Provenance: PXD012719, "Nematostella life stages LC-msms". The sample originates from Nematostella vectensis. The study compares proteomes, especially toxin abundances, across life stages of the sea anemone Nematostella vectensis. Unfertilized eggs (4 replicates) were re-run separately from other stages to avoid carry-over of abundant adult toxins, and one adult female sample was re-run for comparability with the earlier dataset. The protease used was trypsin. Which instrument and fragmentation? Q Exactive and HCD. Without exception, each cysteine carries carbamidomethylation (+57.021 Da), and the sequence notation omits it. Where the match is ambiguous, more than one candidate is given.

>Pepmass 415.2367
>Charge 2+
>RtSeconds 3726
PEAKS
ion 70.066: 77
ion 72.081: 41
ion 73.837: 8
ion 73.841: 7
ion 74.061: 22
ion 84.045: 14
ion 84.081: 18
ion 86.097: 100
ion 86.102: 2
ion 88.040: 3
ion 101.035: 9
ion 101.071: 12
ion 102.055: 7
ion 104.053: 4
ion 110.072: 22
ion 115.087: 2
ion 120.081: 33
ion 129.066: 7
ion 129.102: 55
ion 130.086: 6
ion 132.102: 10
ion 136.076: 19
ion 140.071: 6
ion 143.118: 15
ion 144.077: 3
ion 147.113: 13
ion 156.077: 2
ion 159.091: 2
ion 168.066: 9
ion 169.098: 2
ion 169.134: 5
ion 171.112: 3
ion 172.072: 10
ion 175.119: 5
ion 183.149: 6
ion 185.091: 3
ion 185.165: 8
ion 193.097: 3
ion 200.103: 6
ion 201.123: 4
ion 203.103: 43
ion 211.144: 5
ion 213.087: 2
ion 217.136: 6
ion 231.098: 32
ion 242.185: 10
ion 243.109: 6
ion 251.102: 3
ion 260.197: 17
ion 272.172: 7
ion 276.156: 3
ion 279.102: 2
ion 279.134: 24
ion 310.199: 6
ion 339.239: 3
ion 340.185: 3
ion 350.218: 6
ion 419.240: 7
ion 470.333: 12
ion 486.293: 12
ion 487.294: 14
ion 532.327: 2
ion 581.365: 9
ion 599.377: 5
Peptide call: TEEPLKL
P(correct): 35%
Also possible: none
Ion assignments:
- imm. P, 70.066
- a1+, 74.061
- imm. E-H2O, 84.045
- imm. K-NH3, 84.081
- imm. L/I, 86.097
- imm. E, 102.055
- y1+, 132.102
- a2+, 203.103
- b2-H2O+, 213.087
- b2+, 231.098
- y2-H2O+, 242.185
- y2+, 260.197
- int PLK, 339.239
- int EPL, 340.185
- y4+, 470.333
- y5-H2O+, 581.365
- y5+, 599.377